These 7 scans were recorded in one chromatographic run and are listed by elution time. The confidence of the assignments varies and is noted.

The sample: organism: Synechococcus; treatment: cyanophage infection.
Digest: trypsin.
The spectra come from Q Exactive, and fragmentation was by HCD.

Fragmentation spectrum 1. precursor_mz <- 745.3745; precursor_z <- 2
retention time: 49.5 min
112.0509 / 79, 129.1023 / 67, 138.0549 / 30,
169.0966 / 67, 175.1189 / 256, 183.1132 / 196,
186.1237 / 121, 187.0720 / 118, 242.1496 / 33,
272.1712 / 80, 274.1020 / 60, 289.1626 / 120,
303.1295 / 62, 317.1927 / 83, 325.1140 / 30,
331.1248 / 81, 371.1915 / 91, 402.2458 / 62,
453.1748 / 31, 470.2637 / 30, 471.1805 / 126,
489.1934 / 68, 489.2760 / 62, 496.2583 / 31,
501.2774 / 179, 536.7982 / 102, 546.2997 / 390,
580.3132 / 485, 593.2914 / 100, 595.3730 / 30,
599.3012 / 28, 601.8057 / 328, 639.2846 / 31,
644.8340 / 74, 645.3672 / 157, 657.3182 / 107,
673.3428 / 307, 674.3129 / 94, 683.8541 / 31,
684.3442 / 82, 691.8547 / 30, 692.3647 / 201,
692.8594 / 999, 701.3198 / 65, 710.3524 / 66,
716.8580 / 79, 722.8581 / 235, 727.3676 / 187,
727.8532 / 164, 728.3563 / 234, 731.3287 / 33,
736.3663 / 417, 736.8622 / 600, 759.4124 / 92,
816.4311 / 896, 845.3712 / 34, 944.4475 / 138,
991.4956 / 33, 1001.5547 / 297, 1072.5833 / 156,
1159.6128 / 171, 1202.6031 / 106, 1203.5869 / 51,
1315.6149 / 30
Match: GSGESAK(cam)GNVGSINR
Assignment confidence: strong
Other possibilities: none
Mass error: +4.3 ppm | Share of listed intensity explained: 58% | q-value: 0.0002 | Measured neutral mass: 1488.734 Da
Peaks accounted for:
y1 +R: 175.1189
y2 +N: 289.1626
y3 +I: 402.2458
y4 +S: 489.2760
y5 +G: 546.2997
y6 +V: 645.3672
y7 +N: 759.4124
y8 +G: 816.4311
y9 +K(cam): 1001.5547
y9^2: 501.2774
y10 +A: 1072.5833
y10^2: 536.7982
y11 +S: 1159.6128
y11^2: 580.3132
y12^2 +E: 644.8340
y13^2 +G: 673.3428
y14^2 +S: 716.8580
b4: 331.1248
b6 +SA: 489.1934
b7 +K(cam): 674.3129
b8 +G: 731.3287
b9 +N: 845.3712
b10 +V: 944.4475
b14: 1315.6149
b6-18: 471.1805
a4: 303.1295
parent-18^2: 736.3663
parent-17^2: 736.8622
GE internal: 187.0720
SGE internal: 274.1020

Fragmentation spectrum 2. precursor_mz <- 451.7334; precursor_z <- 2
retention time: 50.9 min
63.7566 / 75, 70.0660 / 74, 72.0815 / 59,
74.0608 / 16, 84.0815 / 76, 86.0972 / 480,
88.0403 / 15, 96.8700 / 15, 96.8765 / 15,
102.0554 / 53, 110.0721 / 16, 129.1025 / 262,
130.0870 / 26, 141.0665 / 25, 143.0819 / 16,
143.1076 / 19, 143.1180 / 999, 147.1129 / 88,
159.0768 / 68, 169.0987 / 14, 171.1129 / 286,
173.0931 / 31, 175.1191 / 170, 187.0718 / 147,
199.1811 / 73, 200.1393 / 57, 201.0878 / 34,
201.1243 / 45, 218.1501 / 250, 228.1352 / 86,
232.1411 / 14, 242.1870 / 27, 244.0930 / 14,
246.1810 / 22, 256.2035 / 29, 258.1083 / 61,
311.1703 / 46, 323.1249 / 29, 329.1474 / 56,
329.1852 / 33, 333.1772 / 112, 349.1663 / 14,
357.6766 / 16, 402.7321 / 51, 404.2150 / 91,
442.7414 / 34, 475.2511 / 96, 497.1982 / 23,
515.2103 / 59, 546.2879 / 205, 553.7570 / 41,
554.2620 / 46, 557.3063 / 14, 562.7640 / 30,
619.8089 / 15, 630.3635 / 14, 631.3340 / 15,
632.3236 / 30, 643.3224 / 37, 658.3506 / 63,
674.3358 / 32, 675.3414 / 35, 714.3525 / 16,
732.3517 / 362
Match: GLGEAAAN(deam)AK
Assignment confidence: very strong
Other possibilities: none
Mass error: +1.9 ppm | Share of listed intensity explained: 75% | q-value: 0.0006 | Measured neutral mass: 901.452 Da
Peaks accounted for:
y1 +K: 147.1129
y2 +A: 218.1501
y3 +N(deam): 333.1772
y4 +A: 404.2150
y5 +A: 475.2511
y6 +A: 546.2879
y8 +GE: 732.3517
b2 +GL: 171.1129
b3 +G: 228.1352
y1-18: 129.1025
y1-17: 130.0870
y2-17: 201.1243
y8-18^2: 357.6766
a2: 143.1180
a3: 200.1393
AA internal: 143.0819
GE-28 internal: 159.0768
EA-28 internal: 173.0931
GE internal: 187.0718
EA internal: 201.0878
GEA internal: 258.1083
GEAA internal: 329.1474
immonium K-17: 84.0815
immonium L/I: 86.0972
immonium E: 102.0554

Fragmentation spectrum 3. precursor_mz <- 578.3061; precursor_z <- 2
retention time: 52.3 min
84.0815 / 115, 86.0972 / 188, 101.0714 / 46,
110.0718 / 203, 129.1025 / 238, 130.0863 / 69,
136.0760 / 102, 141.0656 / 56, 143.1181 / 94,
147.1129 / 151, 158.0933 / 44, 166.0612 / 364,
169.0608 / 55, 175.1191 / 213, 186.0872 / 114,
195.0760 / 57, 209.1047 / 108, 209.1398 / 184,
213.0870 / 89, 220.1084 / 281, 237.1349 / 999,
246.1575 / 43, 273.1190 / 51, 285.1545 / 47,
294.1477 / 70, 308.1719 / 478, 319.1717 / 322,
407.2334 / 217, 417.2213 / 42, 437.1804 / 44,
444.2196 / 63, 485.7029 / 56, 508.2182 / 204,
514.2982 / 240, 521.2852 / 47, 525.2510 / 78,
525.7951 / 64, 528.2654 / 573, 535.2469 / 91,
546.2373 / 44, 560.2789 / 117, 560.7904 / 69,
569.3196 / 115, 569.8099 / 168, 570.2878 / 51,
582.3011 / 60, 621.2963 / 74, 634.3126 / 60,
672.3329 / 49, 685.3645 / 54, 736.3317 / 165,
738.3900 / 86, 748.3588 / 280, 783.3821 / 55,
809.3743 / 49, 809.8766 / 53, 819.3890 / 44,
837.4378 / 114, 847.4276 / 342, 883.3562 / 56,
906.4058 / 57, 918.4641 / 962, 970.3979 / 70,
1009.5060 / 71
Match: VHAVNVTDGSR at M+1
Assignment confidence: strong
Other possibilities: none
Share of listed intensity explained: 51% | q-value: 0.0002 | Measured neutral mass: 1154.598 Da (M+1 peak)
Peaks accounted for:
y1 +R: 175.1191
y3 +GS: 319.1717
y5 +TD: 535.2469
y6 +V: 634.3126
y7 +N: 748.3588
y8 +V: 847.4276
y9 +A: 918.4641
y10^2 +H: 528.2654
b2 +VH: 237.1349
b3 +A: 308.1719
b5 +VN: 521.2852
y1-17: 158.0933
a2: 209.1398
HA internal: 209.1047
AVN internal: 285.1545
immonium H: 110.0718

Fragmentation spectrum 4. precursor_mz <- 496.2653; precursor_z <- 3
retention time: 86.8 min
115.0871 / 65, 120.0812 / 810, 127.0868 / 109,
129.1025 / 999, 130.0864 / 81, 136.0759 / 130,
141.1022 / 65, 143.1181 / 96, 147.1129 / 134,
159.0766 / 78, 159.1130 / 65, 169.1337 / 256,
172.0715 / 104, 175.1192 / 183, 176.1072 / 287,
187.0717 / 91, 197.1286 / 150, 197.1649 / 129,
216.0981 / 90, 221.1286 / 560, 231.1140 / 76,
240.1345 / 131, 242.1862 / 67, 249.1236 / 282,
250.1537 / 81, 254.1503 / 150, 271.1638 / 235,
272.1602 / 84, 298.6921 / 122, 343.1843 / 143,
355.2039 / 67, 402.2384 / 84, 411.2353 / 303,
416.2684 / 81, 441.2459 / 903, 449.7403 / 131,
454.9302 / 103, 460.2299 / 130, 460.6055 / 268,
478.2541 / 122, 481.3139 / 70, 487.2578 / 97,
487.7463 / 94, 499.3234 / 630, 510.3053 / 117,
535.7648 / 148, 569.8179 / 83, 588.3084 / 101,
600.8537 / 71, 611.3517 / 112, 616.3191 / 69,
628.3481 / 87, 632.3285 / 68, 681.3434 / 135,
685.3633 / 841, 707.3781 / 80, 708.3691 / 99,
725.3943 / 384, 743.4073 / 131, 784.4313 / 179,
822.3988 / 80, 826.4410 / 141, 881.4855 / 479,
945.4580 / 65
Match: RRLDEIDGDLQR at M+1
Assignment confidence: weak
Other possibilities: none
Measured neutral mass: 1485.774 Da (M+1 peak)
Peaks accounted for:
y1 +R: 175.1192
y3 +LQ: 416.2684
y5 +GD: 588.3084
y8 +EID: 945.4580
b4^2: 271.1638
b7^2 +EID: 449.7403
b8^2 +G: 478.2541
b9^2 +D: 535.7648

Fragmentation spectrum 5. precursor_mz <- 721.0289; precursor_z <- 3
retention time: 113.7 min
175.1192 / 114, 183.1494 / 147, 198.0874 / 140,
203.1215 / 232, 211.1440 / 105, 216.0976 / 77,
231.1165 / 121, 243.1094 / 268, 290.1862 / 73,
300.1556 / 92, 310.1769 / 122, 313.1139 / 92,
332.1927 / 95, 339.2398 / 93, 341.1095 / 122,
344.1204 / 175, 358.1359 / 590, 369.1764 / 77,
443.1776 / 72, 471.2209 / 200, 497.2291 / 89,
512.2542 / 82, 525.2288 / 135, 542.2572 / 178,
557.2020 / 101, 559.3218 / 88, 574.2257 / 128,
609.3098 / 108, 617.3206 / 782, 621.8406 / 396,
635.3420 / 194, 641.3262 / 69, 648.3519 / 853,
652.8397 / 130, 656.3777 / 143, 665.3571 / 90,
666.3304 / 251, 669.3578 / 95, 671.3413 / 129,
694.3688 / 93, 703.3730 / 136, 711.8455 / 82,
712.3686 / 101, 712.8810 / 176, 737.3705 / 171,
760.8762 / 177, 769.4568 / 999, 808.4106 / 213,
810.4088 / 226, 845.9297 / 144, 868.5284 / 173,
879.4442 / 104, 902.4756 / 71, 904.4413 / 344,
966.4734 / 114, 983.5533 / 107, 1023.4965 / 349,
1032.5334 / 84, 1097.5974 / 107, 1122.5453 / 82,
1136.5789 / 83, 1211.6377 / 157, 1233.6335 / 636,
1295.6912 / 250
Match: (cam)-GQDLAVDTAPIGSAAAGPHAER
Assignment confidence: moderate
Other possibilities: none
Measured neutral mass: 2160.065 Da
Peaks accounted for:
y1 +R: 175.1192
y4 +HAE: 512.2542
y5 +P: 609.3098
y6 +G: 666.3304
y7 +A: 737.3705
y8 +A: 808.4106
y9 +A: 879.4442
y10 +S: 966.4734
y11 +G: 1023.4965
y12 +I: 1136.5789
y13 +P: 1233.6335
y13^2: 617.3206
y14^2 +A: 652.8397
y16^2 +DT: 760.8762
y17^2 +V: 810.4088
y18^2 +A: 845.9297
y19^2 +L: 902.4756
b2 +(cam)-GQ: 243.1094
b3 +D: 358.1359
b4 +L: 471.2209
b5 +A: 542.2572
b6 +V: 641.3262
b3-17: 341.1095
b5-17: 525.2288
PI-28 internal: 183.1494
GSA-18 internal: 198.0874
PI internal: 211.1440
GSA internal: 216.0976
DLA internal: 300.1556

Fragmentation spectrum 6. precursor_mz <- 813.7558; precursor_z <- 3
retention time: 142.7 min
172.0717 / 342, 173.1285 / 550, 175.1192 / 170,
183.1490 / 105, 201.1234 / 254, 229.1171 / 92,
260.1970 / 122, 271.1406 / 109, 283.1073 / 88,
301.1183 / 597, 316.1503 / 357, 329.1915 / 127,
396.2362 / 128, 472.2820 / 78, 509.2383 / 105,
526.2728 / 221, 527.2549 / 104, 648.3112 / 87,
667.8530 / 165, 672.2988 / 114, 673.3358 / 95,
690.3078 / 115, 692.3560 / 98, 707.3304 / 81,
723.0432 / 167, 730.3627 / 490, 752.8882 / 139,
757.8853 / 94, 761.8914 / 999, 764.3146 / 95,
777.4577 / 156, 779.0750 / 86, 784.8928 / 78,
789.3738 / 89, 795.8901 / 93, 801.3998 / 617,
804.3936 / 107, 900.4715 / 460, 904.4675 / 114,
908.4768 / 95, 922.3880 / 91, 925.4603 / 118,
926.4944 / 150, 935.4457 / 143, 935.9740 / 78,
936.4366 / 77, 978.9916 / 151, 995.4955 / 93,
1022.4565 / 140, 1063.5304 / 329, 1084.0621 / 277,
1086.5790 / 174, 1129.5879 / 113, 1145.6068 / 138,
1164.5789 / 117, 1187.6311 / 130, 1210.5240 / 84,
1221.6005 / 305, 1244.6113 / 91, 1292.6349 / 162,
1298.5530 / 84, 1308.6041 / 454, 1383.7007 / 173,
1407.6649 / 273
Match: GNVPLSTSLGQPELEGEEKPDLK at M+2
Assignment confidence: strong
Other possibilities: none
Share of listed intensity explained: 15% | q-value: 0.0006 | Measured neutral mass: 2438.246 Da (M+2 peak)
Peaks accounted for:
y2 +LK: 260.1970
y4 +PD: 472.2820
y12: 1383.7007
y12^2: 692.3560
y14^2 +GQ: 784.8928
y18^2: 978.9916
y20^2 +PL: 1084.0621
y20^3: 723.0432
b2 +GN: 172.0717
b3 +V: 271.1406
b10: 926.4944
b10-18: 908.4768

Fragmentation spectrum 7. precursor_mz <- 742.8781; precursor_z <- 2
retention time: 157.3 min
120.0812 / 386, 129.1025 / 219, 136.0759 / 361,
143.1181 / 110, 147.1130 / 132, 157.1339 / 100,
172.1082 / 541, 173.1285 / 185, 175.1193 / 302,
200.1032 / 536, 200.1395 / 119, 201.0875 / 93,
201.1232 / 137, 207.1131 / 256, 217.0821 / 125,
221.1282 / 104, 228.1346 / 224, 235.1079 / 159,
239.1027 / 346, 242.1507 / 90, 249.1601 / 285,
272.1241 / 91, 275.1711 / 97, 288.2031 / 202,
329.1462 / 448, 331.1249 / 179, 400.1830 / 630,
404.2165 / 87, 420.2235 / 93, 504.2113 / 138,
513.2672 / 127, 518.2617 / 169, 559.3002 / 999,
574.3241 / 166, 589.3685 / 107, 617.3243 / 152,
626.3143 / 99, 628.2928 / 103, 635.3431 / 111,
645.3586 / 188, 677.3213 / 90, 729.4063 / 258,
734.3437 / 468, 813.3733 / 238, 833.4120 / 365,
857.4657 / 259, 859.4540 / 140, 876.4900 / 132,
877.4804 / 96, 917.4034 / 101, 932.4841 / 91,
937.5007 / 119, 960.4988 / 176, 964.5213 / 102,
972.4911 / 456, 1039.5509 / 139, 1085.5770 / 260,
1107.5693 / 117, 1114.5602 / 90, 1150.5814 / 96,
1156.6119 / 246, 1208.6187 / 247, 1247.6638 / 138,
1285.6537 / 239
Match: (cam)-AAEALDQGLPWTR
Assignment confidence: moderate
Other possibilities: none
Measured neutral mass: 1483.742 Da
Peaks accounted for:
y1 +R: 175.1193
y4 +PWT: 559.3002
y6 +GL: 729.4063
y7 +Q: 857.4657
y8 +D: 972.4911
y9 +L: 1085.5770
y10 +A: 1156.6119
y11 +E: 1285.6537
b2 +(cam)-AA: 200.1032
b3 +E: 329.1462
b4 +A: 400.1830
b5 +L: 513.2672
b6 +D: 628.2928
b8 +QG: 813.3733
a2: 172.1082
AE internal: 201.0875
AEA internal: 272.1241